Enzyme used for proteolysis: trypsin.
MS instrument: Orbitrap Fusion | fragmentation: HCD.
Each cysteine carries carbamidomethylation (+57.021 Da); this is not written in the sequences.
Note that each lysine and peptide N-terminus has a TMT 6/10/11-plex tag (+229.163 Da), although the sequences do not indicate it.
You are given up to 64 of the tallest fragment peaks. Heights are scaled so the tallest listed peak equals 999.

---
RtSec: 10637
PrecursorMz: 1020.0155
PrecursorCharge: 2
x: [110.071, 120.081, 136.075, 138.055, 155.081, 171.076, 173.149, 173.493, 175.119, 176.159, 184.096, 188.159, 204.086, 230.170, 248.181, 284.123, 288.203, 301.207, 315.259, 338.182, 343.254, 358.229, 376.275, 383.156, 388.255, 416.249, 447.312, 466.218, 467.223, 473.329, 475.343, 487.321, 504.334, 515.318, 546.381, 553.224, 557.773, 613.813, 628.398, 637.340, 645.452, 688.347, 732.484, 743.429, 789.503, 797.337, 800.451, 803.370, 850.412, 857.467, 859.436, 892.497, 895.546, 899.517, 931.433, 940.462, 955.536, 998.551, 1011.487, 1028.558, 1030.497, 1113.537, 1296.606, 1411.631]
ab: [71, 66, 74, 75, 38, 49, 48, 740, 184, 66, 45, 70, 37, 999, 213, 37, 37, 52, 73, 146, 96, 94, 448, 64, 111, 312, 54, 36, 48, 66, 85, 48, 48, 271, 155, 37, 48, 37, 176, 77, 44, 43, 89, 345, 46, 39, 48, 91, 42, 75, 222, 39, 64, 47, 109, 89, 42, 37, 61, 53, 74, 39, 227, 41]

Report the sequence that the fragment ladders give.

For precursor m/z 1020.0155 and charge 2+: neutral mass 2038.016 Da.

We read the y series from the C-terminus, starting from water plus a proton (19.018):
y1 175.119: +156.101 = R
y2 338.182: +163.063 = Y
y3 467.223: +129.041 = E
y? 797.337: +330.114 = a gap that this step does not resolve
y? 1296.606: +499.269 = a gap that this step does not resolve
y? 1411.631: +115.025 = a mass that would fit D
Last y ion to MH+: 627.39 = a gap that this step does not resolve

b series, read from the N-terminus, beginning at a proton (1.007):
b1 416.249: +415.242 = W with the terminal +229.16
b2 515.318: +99.069 = V
b3 628.398: +113.080 = L/I
b4 743.429: +115.031 = a mass that would fit D
b5 800.451: +57.022 = G
b6 899.517: +99.066 = V
b7 1028.558: +129.041 = E

Across the two ladders, b 1028.558 to the complement of y 797.337: 214.14 = possibly L/I + T (order not shown)

Reading, N- to C-terminus: WVL{115.031}GVE{214.14}{330.114}EYR (unresolved stretches are given as masses). L stands for leucine or isoleucine, which have the same mass.

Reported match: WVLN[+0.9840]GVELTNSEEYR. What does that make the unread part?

The gap of 115.031 is N[+0.9840], calculated 115.027.
The gap of 214.14 is LT, calculated 214.132.
The gap of 330.114 is NSE, calculated 330.118.
Calculated mass 2038.021 Da; observed 2038.016 Da.

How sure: 0.99
Ion assignments: imm Y = 136.075 | y1 = 175.119 | tag ion = 230.170 | y2 = 338.182 | a1 = 388.255 | b1 = 416.249 | y3 = 467.223 | a2 = 487.321 | b2 = 515.318 | b3 = 628.398 | b4 = 743.429 | y6 = 797.337 | b5 = 800.451 | b6 = 899.517 | b7 = 1028.558 | y11 = 1296.606 | y12 = 1411.631